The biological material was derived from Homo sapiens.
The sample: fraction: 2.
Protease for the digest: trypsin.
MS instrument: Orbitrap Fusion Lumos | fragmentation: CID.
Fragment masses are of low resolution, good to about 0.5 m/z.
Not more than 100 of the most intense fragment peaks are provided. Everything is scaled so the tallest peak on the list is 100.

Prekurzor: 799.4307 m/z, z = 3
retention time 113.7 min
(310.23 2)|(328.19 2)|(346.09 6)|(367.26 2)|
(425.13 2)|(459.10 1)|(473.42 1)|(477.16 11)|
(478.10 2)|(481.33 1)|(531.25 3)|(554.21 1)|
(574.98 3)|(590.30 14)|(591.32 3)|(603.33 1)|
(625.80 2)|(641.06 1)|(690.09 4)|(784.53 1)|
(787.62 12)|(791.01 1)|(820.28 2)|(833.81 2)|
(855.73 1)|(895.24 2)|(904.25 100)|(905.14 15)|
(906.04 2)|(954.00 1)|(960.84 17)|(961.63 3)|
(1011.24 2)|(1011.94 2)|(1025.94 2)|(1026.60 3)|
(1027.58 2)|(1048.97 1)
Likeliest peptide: [Acetyl]-SSEMLPAFIETSNVDK[TMT6plex]K[TMT6plex] (secure)
Share of listed intensity explained: 70%; Bonds covered: 6 of 16; Protein match: tRNA methyltransferase 10 homolog A (TRMT10A, Q8TBZ6); Protein positions: 2-18; Organism: Homo sapiens; Neutral mass: 2395.270 Da; Order not shown by the fragments: S1-E3, P6-I9, E10-S12, N13-K16
Peak identities:
| m/z | ion |
|---|---|
| 346.09 | b3 |
| 477.16 | b4 |
| 478.10 | b4 M+1 |
| 531.25 | y5++ |
| 590.30 | b5 |
| 591.32 | b5 M+1 |
| 690.09 | y8++ |
| 895.24 | y12-H2O++ |
| 904.25 | y12++ |
| 960.84 | y13++ |
| 1011.24 | b16++ |